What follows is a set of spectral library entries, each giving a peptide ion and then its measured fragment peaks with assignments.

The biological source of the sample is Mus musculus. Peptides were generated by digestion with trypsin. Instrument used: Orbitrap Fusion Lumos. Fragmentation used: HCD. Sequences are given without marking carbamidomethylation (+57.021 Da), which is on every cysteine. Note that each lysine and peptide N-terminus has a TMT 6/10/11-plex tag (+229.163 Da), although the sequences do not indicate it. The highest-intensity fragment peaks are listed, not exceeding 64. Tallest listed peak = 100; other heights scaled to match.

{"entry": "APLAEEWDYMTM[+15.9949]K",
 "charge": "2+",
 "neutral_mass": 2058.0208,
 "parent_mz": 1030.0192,
 "mzs": [120.081,136.076,176.160,178.204,183.149,188.160,211.144,230.170,273.213,282.181,301.208,301.244,376.276,377.239,398.260,411.224,433.297,448.276,459.313,483.349,511.344,540.267,554.387,560.361,582.381,624.358,683.429,691.400,706.333,711.423,812.471,840.466,841.371,854.463,969.490,989.513,992.576,998.519,999.552,1004.436,1026.544,1027.545,1141.570,1142.573,1155.568,1156.570,1162.570,1247.598,1277.642,1284.611,1285.613,1290.708,1304.630,1305.634,1414.654,1436.677,1484.688,1485.694,1537.720,1695.827,1766.856,1837.904,1838.897,1841.906],
 "intensities": [5,6,4,21,10,6,11,100,40,6,50,4,30,7,6,9,12,9,16,9,17,9,4,18,13,4,4,11,7,13,4,16,10,24,12,5,7,59,5,4,4,4,22,25,8,12,5,4,8,8,13,6,7,11,8,9,5,8,6,27,5,5,10,8],
 "ion": ["","Imm-Y","","","","","","cleaved tag","a1","internal PLA","b1","","y1","","b2","internal PLAE","","","y2-64","a3","b3","internal PLAEE","a4","y3-64","b4","y3","a5","y4-64","","b5","a6","b6","","y5-64","y6-64","","","","","","b7","b7+i","b8","b8+i","y7-64","","","","","y8-64","","","b9","","","","y10-64","y10-64+i","","","","","",""]}
Reliability: 95%

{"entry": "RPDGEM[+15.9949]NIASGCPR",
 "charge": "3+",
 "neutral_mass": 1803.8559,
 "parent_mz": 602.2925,
 "mzs": [123.224,135.768,136.076,142.463,150.563,155.802,158.585,159.586,171.487,178.198,178.205,184.464,222.290,225.764,230.171,241.190,241.717,255.145,255.168,263.687,271.421,296.058,299.679,316.987,372.571,375.578,376.276,378.714,392.711,406.263,411.140,427.413,460.288,464.245,466.230,477.255,489.225,491.252,523.253,533.796,547.795,552.285,572.298,574.955,575.285,576.256,580.961,583.312,638.347,647.293,689.403,715.145,721.356,735.355,760.377,767.390,793.879,874.423,926.416,964.469,981.490,1040.031,1092.895,1143.526],
 "intensities": [5,5,14,5,5,6,7,6,6,29,56,7,6,7,16,6,6,25,6,13,7,8,57,7,8,8,41,25,14,8,8,8,7,11,11,7,15,40,20,26,14,11,13,10,18,36,100,14,10,85,19,8,10,8,19,19,17,17,8,10,15,10,8,22],
 "ion": ["","","","","","","","","","","","","","","cleaved tag","","","y2-17","","","","","b3(2+)","","","","","","b5(2+)","","","","","","b6(2+)","","y4","","b7(2+)","","","","","","","y5","precursor-64(3+)","","b4-17","y6","","","","","y7","b5-17","","y8","","","b7-64","","","y11-64"]}
Reliability: 99%